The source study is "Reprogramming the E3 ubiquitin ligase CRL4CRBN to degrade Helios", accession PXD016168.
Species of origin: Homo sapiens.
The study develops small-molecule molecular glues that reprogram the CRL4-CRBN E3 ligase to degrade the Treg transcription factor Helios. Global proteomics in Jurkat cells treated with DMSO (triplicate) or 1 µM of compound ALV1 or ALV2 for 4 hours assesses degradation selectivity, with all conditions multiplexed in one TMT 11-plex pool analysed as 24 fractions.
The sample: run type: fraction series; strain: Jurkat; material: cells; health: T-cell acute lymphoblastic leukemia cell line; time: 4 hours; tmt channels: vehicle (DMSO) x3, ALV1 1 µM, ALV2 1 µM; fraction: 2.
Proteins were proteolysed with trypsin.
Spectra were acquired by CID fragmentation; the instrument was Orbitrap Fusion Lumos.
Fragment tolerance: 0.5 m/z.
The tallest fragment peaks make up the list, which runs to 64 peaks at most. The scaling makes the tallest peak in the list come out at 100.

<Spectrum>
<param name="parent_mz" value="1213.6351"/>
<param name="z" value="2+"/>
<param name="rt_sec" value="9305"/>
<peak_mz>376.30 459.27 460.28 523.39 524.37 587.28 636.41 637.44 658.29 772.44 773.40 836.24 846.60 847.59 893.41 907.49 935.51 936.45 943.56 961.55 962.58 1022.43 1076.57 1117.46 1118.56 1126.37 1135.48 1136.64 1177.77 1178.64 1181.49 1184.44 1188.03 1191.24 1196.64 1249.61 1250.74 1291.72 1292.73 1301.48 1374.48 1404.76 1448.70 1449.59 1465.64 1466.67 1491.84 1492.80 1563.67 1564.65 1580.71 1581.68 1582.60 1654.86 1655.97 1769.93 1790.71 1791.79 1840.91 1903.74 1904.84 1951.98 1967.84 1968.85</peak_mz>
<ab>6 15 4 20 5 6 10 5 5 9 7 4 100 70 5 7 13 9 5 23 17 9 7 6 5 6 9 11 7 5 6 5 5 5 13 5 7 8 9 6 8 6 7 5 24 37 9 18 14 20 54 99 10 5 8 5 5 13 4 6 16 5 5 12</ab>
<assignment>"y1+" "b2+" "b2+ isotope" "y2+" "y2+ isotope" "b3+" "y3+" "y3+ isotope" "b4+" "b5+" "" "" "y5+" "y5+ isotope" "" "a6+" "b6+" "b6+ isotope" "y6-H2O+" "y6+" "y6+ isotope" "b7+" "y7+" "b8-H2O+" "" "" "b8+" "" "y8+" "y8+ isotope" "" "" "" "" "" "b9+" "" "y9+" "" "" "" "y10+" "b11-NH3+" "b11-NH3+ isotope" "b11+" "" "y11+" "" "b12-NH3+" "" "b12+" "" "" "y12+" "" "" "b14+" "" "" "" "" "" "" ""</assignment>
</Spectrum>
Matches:
1. [+229.1629]-NDQANYSLNTDDPLIFK[+229.1629], 0.99
Modified residues: a TMT 6/10/11-plex tag on the N-terminus and a TMT 6/10/11-plex tag on K17
Formula: C102[13C]8H170N24[15N]2O35
Theoretical neutral mass: 2425.2531 Da
Mass error: +1.0 ppm
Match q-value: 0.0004
From protein: Adenosine deaminase (ADA, P00813)
Residues: 285-301
Taxon: Homo sapiens
Residues whose order the peaks leave open: N1-D2, P13-L14